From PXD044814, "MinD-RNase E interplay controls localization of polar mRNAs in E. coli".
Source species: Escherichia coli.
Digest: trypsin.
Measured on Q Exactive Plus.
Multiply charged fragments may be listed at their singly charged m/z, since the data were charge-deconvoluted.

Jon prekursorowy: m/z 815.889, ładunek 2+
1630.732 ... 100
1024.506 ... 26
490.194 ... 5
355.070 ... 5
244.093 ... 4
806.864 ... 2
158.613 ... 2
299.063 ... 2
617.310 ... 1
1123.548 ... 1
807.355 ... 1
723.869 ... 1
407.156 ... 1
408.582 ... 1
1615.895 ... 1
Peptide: NEYTVPTAPAEDAPR (60%)
Fragment assignments: 1024.506 (y10); 244.093 (b2); 407.156 (b3); 490.194 (b4-H2O)